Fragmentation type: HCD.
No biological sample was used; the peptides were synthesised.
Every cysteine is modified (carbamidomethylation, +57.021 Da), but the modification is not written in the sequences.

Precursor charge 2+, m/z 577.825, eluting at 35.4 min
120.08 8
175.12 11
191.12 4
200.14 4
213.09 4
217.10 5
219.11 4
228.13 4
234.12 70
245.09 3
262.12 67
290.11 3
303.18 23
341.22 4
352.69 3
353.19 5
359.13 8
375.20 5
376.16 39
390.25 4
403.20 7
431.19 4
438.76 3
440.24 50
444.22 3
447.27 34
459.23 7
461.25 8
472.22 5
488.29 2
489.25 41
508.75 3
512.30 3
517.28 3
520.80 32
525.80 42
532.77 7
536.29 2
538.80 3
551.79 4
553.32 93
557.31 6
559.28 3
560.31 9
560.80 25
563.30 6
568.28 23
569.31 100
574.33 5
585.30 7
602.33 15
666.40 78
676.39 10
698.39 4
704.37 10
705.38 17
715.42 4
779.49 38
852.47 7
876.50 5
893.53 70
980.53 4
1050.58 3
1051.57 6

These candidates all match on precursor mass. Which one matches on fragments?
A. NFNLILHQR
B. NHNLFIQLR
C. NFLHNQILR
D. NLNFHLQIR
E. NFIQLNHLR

Answer: A

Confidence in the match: 0.99
Explained peaks:
120.08 → immonium F
175.12 → y1
200.14 → int NL-CO
228.13 → int NL
234.12 → a2
245.09 → b2-NH3
262.12 → b2
303.18 → y2
341.22 → int NLI
359.13 → b3-NH3
375.20 → int FNL
376.16 → b3
390.25 → y6²⁺
438.76 → y7-NH3²⁺
440.24 → y3
447.27 → y7²⁺
461.25 → a4
472.22 → b4-NH3
488.29 → int FNLI
489.25 → b4
512.30 → y8-NH3²⁺
520.80 → y8²⁺
536.29 → y4-NH3
553.32 → y4
569.31 → parent-NH3²⁺
574.33 → a5
585.30 → b5-NH3
602.33 → b5
666.40 → y5
698.39 → b6-NH3
715.42 → b6
779.49 → y6
852.47 → b7
876.50 → y7-NH3
893.53 → y7
980.53 → b8